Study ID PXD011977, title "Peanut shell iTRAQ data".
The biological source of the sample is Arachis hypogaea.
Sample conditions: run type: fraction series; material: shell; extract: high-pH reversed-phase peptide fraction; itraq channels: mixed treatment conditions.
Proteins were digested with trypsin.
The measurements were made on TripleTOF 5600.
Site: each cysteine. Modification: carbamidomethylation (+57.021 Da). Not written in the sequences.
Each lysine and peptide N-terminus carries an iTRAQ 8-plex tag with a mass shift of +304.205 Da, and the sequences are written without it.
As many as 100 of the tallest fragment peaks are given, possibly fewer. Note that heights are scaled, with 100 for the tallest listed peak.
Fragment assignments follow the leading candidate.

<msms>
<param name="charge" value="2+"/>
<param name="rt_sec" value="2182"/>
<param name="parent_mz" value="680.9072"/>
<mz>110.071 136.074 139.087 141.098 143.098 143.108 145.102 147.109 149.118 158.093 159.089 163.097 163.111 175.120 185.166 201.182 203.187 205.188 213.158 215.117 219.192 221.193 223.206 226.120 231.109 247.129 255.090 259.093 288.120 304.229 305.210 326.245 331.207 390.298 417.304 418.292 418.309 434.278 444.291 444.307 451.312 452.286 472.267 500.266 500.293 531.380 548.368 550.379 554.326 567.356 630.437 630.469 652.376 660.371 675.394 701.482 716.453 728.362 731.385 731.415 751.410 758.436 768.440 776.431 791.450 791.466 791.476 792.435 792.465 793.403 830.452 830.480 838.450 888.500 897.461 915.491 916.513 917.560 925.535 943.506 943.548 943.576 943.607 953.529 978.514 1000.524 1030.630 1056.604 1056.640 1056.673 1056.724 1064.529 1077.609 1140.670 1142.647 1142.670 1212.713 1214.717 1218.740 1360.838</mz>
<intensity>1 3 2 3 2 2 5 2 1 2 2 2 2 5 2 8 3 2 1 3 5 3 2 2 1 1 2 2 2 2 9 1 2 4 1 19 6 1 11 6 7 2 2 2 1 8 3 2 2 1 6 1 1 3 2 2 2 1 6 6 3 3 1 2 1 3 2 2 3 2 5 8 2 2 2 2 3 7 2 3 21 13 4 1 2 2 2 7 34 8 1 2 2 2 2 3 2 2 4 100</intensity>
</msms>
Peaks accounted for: y1 = 175.12, y3 = 331.21, y4 = 444.29, y6 = 660.37, y7 = 731.42, y8 = 830.48, y9 = 943.55, y9²⁺ = 472.27, b1 = 418.29, b2 = 531.38, b3 = 630.44, b4 = 701.48, b6 = 917.56, b7 = 1030.63, y1-NH3 = 158.09, y2-NH3 = 215.12, y9-H2O = 925.54, a1 = 390.30, precursor = 1360.84, ATD internal = 288.12, cleaved tag = 305.21
What it could be:
* ILVATDLVGR, very high, 99%
Theoretical neutral mass: 1359.8393 Da
Bond coverage: 7 of 9
Neutral mass: 1359.800 Da
Order not shown by the fragments: T5-D6, V8-G9